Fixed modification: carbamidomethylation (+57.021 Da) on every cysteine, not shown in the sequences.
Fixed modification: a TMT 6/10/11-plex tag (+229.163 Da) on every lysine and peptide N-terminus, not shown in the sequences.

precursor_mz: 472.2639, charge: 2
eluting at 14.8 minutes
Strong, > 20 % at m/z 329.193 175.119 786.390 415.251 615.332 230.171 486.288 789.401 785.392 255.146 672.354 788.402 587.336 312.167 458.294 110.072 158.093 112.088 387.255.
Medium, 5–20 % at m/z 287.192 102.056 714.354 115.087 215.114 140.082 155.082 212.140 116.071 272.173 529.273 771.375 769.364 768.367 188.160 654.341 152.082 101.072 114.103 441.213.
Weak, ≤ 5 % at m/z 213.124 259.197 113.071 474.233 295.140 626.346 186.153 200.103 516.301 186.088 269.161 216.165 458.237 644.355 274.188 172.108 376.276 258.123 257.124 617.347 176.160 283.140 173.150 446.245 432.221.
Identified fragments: 175.119 (y1 +R), 272.173 (y2 +P), 329.193 (y3 +G), 458.237 (y4 +E), 529.273 (y5 +A), 287.192 (b1 +G), 415.251 (b2 +Q), 486.288 (b3 +A), 615.332 (b4 +E), 672.354 (b5 +G), 158.093 (y1-NH3), 255.146 (y2-NH3), 312.167 (y3-NH3), 441.213 (y4-NH3), 654.341 (b5-H2O), 259.197 (a1), 387.255 (a2), 458.294 (a3), 587.336 (a4), 644.355 (a5), 155.082 (int(GP)), 172.108 (int(QA-CO)), 200.103 (int(QA)), 101.072 (immonium Q), 102.056 (immonium E), 112.088 (immonium R-NH3), 230.171 (tag ion)
Peptide matches:
1. GQAEGPR: 99%
Elemental formula: C36[13C]4H67N12[15N]O13 | Theoretical neutral mass: 942.5086 Da | Bonds covered: 6 of 6 | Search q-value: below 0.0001 | Observed mass: 942.513 Da

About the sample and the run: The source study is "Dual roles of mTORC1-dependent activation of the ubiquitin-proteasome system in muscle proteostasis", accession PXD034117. Sample origin: Mus musculus. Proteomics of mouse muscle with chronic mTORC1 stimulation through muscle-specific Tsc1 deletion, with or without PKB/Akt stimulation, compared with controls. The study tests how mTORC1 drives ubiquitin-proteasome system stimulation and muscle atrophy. Sample details: material: skeletal muscle. The proteins were cleaved with trypsin. For these measurements the instrument was Q Exactive HF.